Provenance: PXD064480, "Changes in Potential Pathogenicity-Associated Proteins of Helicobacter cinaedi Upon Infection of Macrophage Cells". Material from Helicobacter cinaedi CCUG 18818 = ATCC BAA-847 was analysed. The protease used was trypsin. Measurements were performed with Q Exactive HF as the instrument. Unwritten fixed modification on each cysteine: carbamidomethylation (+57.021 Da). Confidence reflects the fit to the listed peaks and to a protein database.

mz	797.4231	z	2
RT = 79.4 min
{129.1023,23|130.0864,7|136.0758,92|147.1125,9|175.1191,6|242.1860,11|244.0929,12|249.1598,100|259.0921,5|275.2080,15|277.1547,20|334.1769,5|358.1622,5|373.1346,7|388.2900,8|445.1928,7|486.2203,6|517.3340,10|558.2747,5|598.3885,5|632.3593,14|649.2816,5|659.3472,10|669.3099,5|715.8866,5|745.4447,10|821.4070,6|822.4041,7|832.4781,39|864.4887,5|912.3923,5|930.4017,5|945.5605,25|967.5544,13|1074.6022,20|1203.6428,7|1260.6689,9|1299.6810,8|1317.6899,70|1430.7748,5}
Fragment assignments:
- y1, 147.1125
- y2, 275.2080
- y3, 388.2900
- y4, 517.3340
- y5, 632.3593
- y6, 745.4447
- y7, 832.4781
- y8, 945.5605
- y9, 1074.6022
- y10, 1203.6428
- y11, 1260.6689
- y12, 1317.6899
- y12++, 659.3472
- y13, 1430.7748
- y13++, 715.8866
- b2, 277.1547
- b3, 334.1769
- b6, 649.2816
- y1-H2O, 129.1023
- y1-NH3, 130.0864
- y12-H2O, 1299.6810
- a2, 249.1598
- internal IK, 242.1860
- internal GGE, 244.0929
- internal EE, 259.0921
- internal IDE, 358.1622
- internal GGEE, 373.1346
- internal SIDE, 445.1928
- imm Y, 136.0758
Best candidate: YLGGEELSIDEIKK 99%
Chemical formula: C71H116N16O25
Precursor error: +1.2 ppm
Bonds covered: 13 of 13
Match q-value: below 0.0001
Protein match: Elongation factor G (fusA, A0AAI8MNR2)
Location: 230-243
Order not fixed by the main ion series: none